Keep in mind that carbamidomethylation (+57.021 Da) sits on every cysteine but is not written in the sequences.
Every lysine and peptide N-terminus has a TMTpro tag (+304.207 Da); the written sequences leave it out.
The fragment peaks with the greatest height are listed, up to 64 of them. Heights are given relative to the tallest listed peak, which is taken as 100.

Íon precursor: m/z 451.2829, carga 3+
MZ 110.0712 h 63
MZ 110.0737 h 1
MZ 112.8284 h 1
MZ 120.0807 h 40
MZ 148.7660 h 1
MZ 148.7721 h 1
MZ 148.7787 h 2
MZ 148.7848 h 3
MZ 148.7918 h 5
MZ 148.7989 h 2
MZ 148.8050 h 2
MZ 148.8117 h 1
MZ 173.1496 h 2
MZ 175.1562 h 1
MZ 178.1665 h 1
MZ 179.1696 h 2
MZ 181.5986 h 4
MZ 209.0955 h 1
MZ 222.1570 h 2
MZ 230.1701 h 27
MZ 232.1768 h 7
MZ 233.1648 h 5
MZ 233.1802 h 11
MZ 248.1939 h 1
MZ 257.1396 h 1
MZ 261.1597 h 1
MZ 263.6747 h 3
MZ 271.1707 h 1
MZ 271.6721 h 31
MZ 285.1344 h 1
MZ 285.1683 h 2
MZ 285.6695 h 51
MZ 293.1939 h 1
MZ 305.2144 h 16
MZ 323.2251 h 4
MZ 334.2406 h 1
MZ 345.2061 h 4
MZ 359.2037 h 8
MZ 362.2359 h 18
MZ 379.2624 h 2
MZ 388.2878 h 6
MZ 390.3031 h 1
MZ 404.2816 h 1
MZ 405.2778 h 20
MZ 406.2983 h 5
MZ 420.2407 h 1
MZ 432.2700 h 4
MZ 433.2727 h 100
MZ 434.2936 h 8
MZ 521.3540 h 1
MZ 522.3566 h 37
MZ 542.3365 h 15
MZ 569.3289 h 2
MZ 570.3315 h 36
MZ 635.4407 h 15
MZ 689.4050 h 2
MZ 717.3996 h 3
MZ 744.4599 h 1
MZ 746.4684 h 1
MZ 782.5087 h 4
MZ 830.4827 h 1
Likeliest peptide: GAHFLAK - firm, 98%
Modifications: only the fixed ones
Elemental formula: C51[13C]14H104N12[15N]4O14
Error: -0.0 ppm
Backbone bonds with an ion: 5 of 6
Protein: Dihydrofolate reductase (Dhfr, P00375)
Position in protein: 86-92
Organism: Mus musculus
Measured neutral mass: 1350.827 Da
Identified fragments:
522.3566  y2
635.4407  y3
782.5087  y4
362.2359  b1
433.2727  b2
570.3315  b3
285.6695  b3 2+
717.3996  b4
359.2037  b4 2+
830.4827  b5
434.2936  y1-NH3
334.2406  a1
405.2778  a2
542.3365  a3
689.4050  a4
233.1648  int. FL-CO
257.1396  int. HF-CO
261.1597  int. FL
285.1344  int. HF
110.0712  immonium H
120.0807  immonium F
305.2144  intact tag

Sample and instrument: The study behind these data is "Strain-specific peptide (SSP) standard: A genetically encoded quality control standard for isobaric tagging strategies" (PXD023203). This one is from Mus musculus. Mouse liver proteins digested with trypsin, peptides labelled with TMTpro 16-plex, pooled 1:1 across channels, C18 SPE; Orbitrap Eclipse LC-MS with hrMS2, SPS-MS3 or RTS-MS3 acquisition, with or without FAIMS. Conditions of this sample: material: liver; mixed channels: liver from 8 mouse strains (129S1/SvImJ, A/J, C57BL/6J, CAST/EiJ, NOD/ShiLtJ, NZO/HlLtJ, PWK/PhJ, WSB/EiJ). enzyme=trypsin. Instrument: Orbitrap Eclipse, HCD.